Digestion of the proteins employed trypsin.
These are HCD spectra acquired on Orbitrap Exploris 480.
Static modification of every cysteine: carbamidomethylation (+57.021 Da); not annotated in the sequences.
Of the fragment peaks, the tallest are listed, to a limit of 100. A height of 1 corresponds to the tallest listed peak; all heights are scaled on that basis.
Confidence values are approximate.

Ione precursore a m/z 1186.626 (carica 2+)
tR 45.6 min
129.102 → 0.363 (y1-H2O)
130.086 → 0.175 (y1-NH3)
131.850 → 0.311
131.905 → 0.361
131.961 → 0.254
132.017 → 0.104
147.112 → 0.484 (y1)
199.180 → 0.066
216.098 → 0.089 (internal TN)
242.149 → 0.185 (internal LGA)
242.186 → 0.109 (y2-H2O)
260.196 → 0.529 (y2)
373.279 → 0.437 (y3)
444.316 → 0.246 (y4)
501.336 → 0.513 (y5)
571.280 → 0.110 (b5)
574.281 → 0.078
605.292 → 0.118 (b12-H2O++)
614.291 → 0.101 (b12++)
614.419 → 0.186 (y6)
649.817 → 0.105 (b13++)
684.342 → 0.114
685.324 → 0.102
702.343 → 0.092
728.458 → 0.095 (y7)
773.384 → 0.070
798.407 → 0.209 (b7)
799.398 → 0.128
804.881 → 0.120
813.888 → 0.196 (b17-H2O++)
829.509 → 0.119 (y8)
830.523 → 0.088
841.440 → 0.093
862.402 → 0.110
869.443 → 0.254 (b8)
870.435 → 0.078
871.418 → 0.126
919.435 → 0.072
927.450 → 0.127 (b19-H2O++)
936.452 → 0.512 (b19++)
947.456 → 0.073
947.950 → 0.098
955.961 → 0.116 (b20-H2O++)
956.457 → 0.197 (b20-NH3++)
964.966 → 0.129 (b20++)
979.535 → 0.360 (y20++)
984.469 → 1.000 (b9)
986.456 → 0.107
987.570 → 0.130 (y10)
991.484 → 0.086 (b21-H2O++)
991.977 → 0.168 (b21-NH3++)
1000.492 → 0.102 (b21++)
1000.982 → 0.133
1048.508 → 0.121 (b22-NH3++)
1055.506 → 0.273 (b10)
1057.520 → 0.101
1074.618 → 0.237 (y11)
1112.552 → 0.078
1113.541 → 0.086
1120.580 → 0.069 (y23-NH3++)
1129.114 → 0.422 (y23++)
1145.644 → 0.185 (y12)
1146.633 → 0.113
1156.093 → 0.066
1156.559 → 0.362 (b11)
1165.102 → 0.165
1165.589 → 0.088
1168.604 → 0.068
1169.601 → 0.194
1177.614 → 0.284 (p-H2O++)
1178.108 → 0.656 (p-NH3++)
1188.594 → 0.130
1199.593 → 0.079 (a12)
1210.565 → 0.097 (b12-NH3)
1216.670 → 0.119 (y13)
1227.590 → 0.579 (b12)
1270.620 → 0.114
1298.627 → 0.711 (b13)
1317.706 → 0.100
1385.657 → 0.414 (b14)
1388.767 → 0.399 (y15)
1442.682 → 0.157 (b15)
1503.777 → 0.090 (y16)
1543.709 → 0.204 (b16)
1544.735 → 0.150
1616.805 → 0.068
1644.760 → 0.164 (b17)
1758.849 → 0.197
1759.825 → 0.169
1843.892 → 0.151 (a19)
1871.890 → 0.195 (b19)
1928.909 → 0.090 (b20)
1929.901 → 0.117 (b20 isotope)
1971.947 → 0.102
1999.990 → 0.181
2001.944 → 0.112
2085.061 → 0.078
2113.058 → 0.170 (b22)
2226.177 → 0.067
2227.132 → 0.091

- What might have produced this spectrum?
  1. DALDRLNADATAASGTTNLGALLK (confident)

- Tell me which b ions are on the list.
  b5, b7, b8, b9, b10, b11, b12, b13, b14, b15, b16, b17, b19, b20, b21 and b22.

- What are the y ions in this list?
  y1, y2, y3, y4, y5, y6, y7, y8, y10, y11, y12, y13, y15, y16, y20 and y23.